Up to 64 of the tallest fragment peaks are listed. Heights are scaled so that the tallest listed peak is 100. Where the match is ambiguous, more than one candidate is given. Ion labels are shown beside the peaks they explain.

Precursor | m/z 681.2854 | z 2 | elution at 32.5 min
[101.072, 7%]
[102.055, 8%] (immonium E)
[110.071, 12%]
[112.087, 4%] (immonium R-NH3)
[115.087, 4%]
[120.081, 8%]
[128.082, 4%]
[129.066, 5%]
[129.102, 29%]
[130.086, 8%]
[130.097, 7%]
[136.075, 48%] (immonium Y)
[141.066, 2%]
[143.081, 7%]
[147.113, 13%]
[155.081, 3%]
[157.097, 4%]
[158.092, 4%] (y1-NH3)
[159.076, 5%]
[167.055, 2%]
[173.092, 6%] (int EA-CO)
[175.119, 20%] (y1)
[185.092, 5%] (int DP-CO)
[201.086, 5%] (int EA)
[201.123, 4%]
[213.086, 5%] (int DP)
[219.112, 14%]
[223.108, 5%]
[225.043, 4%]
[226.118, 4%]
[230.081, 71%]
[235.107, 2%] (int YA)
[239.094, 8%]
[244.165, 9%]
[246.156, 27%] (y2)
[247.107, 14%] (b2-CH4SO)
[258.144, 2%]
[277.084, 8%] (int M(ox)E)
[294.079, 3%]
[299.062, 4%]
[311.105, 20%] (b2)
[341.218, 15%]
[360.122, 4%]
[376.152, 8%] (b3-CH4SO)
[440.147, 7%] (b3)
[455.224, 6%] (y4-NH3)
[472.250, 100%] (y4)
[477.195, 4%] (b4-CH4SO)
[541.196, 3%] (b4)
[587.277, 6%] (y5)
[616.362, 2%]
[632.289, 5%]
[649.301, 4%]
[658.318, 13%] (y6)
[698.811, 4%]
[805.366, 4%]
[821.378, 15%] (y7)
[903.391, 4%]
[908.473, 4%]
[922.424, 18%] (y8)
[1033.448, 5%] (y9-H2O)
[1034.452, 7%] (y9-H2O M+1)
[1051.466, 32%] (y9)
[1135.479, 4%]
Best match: YM(ox)ETYADPEAR
ID confidence: firm
Mods: oxidation on M2
Elemental formula: C58H84N14O22S
Mass error: -3.1 ppm
Matched intensity: 57%
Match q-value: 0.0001
Protein: Acetyl-CoA carboxylase, isoform A (Acc, A1Z784)
Location: 2235-2245
Organism: Drosophila melanogaster
Precursor neutral mass: 1360.556 Da

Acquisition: Organism of origin: Drosophila melanogaster. Digestion protease: trypsin. The instrument in this experiment was Q Exactive; ions were fragmented by HCD.